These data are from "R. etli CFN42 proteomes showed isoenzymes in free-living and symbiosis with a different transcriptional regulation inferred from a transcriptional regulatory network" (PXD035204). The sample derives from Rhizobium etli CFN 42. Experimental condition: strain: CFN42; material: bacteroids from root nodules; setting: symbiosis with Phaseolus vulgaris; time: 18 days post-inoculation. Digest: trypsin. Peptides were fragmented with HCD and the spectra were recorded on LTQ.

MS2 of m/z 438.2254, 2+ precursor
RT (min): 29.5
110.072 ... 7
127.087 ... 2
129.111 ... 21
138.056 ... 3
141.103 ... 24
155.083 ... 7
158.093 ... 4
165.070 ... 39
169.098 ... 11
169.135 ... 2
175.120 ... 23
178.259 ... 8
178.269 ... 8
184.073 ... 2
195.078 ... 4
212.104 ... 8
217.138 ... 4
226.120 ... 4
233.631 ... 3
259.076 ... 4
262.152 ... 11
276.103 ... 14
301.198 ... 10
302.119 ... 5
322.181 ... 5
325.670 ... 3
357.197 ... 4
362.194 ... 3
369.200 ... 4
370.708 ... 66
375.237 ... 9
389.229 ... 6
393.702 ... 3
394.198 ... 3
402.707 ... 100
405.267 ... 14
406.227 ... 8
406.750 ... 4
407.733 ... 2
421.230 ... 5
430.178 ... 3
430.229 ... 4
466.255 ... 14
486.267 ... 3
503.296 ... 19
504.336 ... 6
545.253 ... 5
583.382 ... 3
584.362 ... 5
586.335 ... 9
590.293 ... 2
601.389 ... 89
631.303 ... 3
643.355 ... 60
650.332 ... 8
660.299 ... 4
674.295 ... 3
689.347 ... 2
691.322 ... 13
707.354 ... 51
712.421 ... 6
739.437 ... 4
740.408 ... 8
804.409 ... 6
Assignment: APGM[Oxidation]QISR
Match confidence: confident
Calculated mass: 874.4331 Da; Precursor error: +3.6 ppm; Cleavages seen: 7 of 7; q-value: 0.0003; Protein: Acyl-CoA thiolase protein (fadA, Q2KCR0); Order not shown by the fragments: none
Explained peaks:
m/z 141.103: a2
m/z 158.093: y1-NH3
m/z 169.098: b2
m/z 175.120: y1
m/z 226.120: b3
m/z 262.152: y2
m/z 302.119: PGM[Oxidation] internal
m/z 325.670: y5(2+)
m/z 370.708: y7-CH4SO(2+)
m/z 375.237: y3
m/z 393.702: y7-H2O(2+)
m/z 394.198: y7-NH3(2+)
m/z 402.707: y7(2+)
m/z 406.227: p-CH4SO(2+)
m/z 430.178: PGM[Oxidation]Q internal
m/z 486.267: y4-NH3
m/z 503.296: y4
m/z 586.335: y5-CH4SO
m/z 643.355: y6-CH4SO
m/z 650.332: y5
m/z 689.347: y6-H2O
m/z 707.354: y6
m/z 740.408: y7-CH4SO
m/z 804.409: y7